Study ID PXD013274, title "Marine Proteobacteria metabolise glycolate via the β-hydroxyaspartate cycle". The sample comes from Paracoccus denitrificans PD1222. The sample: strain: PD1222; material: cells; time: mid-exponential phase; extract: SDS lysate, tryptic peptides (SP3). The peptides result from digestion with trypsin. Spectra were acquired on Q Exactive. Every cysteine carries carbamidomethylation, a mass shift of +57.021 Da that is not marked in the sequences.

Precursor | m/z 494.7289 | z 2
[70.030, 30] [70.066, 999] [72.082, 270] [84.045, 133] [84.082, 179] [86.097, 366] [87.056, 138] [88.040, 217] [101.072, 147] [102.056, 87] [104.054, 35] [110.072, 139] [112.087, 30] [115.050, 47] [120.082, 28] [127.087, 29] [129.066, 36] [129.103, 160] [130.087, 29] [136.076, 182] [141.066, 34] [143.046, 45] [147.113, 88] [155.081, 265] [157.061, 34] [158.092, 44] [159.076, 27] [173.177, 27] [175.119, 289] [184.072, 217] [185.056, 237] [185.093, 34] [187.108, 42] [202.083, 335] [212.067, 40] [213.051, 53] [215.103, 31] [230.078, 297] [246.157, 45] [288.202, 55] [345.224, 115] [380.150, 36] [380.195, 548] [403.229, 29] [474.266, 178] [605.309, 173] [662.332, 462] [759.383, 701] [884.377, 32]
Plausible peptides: {"NDPGMEVAR": "99%"}
Modifications: none; Mass error: -1.1 ppm; Intensity explained: 70%; Cleavages seen: 7 of 8; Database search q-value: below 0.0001; Taxon: Paracoccus denitrificans; Neutral mass: 987.443 Da; Stretches of unproven order: N1-D2
Marked peaks: 175.119 (y1) | 246.157 (y2) | 345.224 (y3) | 474.266 (y4) | 605.309 (y5) | 662.332 (y6) | 759.383 (y7) | 380.195 (y7 2+) | 230.078 (b2) | 158.092 (y1-NH3) | 212.067 (b2-H2O) | 213.051 (b2-NH3) | 87.056 (a1) | 202.083 (a2) | 127.087 (internal-PG-CO) | 155.081 (internal-PG) | 70.066 (immonium P) | 72.082 (immonium V) | 84.045 (immonium E-H2O) | 88.040 (immonium D) | 102.056 (immonium E) | 104.054 (immonium M) | 112.087 (immonium R-NH3)